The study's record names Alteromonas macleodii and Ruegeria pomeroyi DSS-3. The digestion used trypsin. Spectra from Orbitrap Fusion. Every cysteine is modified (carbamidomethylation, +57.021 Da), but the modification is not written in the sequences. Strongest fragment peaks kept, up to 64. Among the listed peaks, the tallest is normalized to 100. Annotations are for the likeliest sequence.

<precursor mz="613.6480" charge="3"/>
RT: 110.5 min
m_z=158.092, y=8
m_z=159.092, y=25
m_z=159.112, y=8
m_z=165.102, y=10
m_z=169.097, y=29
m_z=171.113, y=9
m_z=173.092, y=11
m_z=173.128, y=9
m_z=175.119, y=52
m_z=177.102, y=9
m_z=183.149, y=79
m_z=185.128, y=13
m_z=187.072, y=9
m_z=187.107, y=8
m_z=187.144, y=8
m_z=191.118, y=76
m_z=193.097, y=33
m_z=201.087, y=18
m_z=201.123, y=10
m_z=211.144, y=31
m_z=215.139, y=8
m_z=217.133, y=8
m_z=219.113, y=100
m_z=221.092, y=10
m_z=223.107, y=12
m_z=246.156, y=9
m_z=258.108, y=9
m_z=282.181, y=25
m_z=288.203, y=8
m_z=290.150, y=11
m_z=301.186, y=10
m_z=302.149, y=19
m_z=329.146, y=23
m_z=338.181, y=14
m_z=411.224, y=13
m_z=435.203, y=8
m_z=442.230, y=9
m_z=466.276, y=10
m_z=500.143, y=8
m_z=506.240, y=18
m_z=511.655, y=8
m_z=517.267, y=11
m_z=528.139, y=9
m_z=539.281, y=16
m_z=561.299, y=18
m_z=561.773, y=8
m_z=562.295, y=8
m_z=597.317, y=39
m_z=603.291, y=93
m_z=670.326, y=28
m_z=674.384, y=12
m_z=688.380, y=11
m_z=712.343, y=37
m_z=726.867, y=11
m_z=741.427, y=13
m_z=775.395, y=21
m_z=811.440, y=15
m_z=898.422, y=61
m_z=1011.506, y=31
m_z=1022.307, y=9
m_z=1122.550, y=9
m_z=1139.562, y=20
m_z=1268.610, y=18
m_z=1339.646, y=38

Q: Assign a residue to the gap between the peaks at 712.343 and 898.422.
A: The separation is 186.079, consistent with tryptophan (W) at residue mass 186.079.

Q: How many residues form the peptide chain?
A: Residues: 15.

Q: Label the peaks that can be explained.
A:
- y1, 175.119
- y2, 338.181
- y3, 466.276
- y4, 597.317
- y5, 712.343
- y6, 898.422
- y7, 1011.506
- y8, 1139.562
- y9, 1268.610
- y10, 1339.646
- y10++, 670.326
- y11++, 726.867
- y12++, 775.395
- y12+++, 517.267
- b2, 219.113
- b3, 290.150
- y1-NH3, 158.092
- y8-NH3++, 561.773
- a2, 191.118
- AP internal, 169.097
- AE-CO internal, 173.092
- PI-CO internal, 183.149
- IA internal, 185.128
- AE internal, 201.087
- PI internal, 211.144
- EQ internal, 258.108
- API internal, 282.181
- AEQ internal, 329.146
- PIAE internal, 411.224
- IAEQ internal, 442.230
- PIAEQ internal, 539.281
- imm(W), 159.092

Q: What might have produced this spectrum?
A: FAAPIAEQIWDMKYR
Estimated probability: 0.99